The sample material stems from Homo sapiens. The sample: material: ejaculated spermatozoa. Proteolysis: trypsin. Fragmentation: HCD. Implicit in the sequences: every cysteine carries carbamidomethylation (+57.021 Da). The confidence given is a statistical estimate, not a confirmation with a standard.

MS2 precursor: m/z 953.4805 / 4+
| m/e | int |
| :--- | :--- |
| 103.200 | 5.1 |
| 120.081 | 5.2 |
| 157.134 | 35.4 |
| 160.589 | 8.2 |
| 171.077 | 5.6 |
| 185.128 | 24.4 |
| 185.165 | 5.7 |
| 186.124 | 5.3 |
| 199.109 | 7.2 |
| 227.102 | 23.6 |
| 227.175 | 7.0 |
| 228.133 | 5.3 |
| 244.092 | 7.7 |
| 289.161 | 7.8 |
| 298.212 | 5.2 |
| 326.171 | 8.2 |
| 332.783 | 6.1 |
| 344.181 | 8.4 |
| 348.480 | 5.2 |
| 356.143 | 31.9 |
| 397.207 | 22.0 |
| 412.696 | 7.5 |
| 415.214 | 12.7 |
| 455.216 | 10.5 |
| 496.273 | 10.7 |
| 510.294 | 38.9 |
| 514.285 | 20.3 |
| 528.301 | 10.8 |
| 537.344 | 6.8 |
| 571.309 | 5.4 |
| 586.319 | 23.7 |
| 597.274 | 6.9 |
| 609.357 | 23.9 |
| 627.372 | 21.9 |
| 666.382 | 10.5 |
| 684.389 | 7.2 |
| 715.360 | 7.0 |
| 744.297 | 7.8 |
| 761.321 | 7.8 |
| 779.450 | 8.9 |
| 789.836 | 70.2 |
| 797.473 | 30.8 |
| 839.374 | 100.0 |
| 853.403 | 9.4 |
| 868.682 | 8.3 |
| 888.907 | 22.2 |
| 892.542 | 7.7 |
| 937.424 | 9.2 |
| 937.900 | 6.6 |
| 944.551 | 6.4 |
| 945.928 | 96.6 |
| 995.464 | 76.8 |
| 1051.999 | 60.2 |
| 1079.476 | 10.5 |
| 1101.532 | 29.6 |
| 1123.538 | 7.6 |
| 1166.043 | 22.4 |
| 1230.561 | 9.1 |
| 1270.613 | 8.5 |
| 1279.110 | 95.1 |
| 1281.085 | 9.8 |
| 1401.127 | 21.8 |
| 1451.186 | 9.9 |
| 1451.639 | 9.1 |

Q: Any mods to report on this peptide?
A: No, nothing to report.

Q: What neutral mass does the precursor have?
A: 3809.893 Da, the result of (m/z minus 1.00728) times 4.

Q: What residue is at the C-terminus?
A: That is arginine (R).

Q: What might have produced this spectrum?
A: AIETLVGLLTDQPEEVLVNVVGALGECCQERENR
Match probability: 99%
Not ruled out: none found

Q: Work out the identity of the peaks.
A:
ion	m/z
a2	157.134
b2	185.128
int(PE-28)	199.109
int(PE)	227.102
int(LL)	227.175
int(VGA)	228.133
int(DQ)	244.092
y2	289.161
int(IET-18)	326.171
int(IET)	344.181
int(PEE)	356.143
b4-18	397.207
b4	415.214
b5-18	510.294
b5	528.301
b6-18	609.357
b6	627.372
b7-18	666.382
b7	684.389
y12^2	761.321
y13^2	789.836
b8	797.473
y14^2	839.374
y15^2	888.907
b9-18	892.542
y16-17^2	937.424
y16^2	945.928
y17^2	995.464
y18^2	1051.999
y19^2	1101.532
y20^2	1166.043
y21^2	1230.561
y22-17^2	1270.613
y22^2	1279.110
y25^2	1451.186

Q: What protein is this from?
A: Outer dynein arm-docking complex subunit 2 (ODAD2, Q5T2S8), residues 757 to 790.